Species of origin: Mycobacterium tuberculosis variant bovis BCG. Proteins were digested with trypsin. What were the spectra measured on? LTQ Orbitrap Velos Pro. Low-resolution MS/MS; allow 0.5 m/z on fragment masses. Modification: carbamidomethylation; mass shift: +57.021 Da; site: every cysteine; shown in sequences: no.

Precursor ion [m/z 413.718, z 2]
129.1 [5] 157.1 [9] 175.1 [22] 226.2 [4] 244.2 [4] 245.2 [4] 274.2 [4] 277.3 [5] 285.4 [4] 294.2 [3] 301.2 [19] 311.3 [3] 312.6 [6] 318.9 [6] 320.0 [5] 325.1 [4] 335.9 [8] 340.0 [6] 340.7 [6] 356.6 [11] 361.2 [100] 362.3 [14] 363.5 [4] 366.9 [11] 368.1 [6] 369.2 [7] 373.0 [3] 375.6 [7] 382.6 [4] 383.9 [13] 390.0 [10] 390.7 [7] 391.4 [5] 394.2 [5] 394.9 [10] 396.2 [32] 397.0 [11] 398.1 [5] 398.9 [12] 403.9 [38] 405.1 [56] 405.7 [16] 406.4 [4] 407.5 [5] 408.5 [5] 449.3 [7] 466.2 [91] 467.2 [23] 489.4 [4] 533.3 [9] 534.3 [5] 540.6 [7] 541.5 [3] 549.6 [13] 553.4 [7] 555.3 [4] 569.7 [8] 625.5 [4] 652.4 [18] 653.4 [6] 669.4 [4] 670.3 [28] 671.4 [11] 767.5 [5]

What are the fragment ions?
175.1 y1, 274.2 y2, 361.2 y3, 533.3 y5, 670.3 y6, 294.2 b2, 466.2 b4, 553.4 b5, 652.4 b6, 157.1 y1-H2O, 129.1 a1, 405.1 precursor-H2O(2+), 362.3 y3+i, 467.2 b4+i, 653.4 b6+i, 671.4 y6+i

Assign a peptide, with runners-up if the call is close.
RHGDSVR
Match confidence: 98%

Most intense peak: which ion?
m/z 361.2, ion y3, the last 3 residues (SVR), charge 1+.

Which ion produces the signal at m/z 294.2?
The peak at m/z 294.2 is assigned to b2, which represents the first 2 residues (RH), charge 1+.

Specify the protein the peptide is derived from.
Putative zinc metalloprotease Rip3 (rip3, P9WHR1), residues 177 to 183; it is shared, with other genes numbering 1.

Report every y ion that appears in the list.
y1, y2, y3, y5 and y6.